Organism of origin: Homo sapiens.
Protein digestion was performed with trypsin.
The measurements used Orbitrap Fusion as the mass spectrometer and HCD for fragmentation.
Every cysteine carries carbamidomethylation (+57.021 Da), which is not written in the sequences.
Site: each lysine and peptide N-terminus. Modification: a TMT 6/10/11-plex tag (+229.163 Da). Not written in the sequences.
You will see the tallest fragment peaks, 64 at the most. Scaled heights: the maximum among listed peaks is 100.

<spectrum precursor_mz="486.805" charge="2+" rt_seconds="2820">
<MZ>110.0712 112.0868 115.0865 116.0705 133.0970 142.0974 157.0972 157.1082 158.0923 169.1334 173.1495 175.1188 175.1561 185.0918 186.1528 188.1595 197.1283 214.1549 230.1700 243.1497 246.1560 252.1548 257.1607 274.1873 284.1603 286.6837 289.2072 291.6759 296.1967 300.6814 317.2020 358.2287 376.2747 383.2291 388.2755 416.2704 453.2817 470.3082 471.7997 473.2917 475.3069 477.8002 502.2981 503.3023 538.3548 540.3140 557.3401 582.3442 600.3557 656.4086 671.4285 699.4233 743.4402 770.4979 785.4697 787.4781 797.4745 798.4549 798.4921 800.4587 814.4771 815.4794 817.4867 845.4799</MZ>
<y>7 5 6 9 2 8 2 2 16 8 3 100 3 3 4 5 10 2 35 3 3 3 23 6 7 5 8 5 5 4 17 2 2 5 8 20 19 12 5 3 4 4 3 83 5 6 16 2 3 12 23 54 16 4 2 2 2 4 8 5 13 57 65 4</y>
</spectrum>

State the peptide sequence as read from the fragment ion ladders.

The 2+ precursor at m/z 486.805 corresponds to a neutral mass of 971.595 Da.

From a start of water plus a proton (19.018), the y ions read from the C-terminal end:
y1 175.1188: +156.1010 = R
y2 274.1873: +99.0685 = V
y4 470.3082: +196.1209 = a gap that fits P + V (order open)
y5 557.3401: +87.0319 = S
y6 656.4086: +99.0685 = V
End of the y ladder to MH+: 316.19 = S with the terminal +229.16

Start at 1.007 (a proton) and follow the b series from the N-terminus:
b1 317.2020: +316.1947 = S with the terminal +229.16
b2 416.2704: +99.0684 = V
b3 503.3023: +87.0319 = S
b4 600.3557: +97.0534 = P
b5 699.4233: +99.0676 = V
b6 798.4921: +99.0688 = V
From the last b ion to the whole peptide (MH+ - H2O): 156.10 = R

matched_peptide = SVSPVVR; calculated_mass = 971.597 Da.

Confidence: firm, 99%
Ions assigned:
175.1188 y1
274.1873 y2
470.3082 y4
557.3401 y5
656.4086 y6
317.2020 b1
416.2704 b2
503.3023 b3
600.3557 b4
699.4233 b5
798.4921 b6
157.1082 y1-H2O
158.0923 y1-NH3
257.1607 y2-NH3
453.2817 y4-NH3
540.3140 y5-NH3
582.3442 b4-H2O
289.2072 a1
388.2755 a2
475.3069 a3
671.4285 a5
770.4979 a6
477.8002 prec-H2O++
157.0972 internal SP-CO
169.1334 internal PV-CO
185.0918 internal SP
197.1283 internal PV
284.1603 internal VSP
296.1967 internal PVV
383.2291 internal VSPV
112.0868 immonium R-NH3
230.1700 whole tag